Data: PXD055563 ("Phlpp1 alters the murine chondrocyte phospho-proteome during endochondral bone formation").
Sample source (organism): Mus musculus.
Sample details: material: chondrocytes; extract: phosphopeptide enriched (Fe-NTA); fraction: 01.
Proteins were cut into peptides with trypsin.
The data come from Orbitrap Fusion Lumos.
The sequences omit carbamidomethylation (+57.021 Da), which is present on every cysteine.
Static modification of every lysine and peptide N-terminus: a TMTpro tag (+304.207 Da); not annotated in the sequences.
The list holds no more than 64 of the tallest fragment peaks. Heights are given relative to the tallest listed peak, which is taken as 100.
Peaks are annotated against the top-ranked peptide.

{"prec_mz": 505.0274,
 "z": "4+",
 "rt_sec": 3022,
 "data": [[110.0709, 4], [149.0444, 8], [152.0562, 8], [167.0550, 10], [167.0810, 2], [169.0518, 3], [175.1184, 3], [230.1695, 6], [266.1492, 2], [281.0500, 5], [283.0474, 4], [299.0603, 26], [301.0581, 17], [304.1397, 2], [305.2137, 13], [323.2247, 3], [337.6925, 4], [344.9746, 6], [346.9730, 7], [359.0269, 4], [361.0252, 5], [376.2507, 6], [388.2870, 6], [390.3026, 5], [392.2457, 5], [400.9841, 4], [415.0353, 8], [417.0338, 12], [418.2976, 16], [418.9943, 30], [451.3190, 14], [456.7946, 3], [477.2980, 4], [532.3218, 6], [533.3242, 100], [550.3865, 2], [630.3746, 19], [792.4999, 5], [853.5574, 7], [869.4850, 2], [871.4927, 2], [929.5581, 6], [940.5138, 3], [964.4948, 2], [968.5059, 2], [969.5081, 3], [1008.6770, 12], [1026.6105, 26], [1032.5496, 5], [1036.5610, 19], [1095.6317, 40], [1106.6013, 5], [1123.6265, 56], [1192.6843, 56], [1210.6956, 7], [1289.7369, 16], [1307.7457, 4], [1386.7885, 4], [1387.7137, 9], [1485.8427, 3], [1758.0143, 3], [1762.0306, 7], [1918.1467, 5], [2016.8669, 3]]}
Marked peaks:
110.07  Imm-H
305.21  intact tag
390.30  a1
418.30  b1
451.32  y1
533.32  b2
630.37  b3
792.50  y4
929.56  y5
1026.61  y6
1095.63  y7-H3PO4
1192.68  y8-H3PO4
1289.74  y9-H3PO4
1386.79  y10-H3PO4
1387.71  y9
Candidates, best first:
1. LDPPPS(ph)PHANRK (0.99)
Mods: phosphorylation on S6 | Monoisotopic mass: 2016.0803 Da | Explained intensity: 48% | Backbone bonds with an ion: 7 of 11 | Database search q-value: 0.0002 | Organism: Mus musculus | Observed mass: 2016.080 Da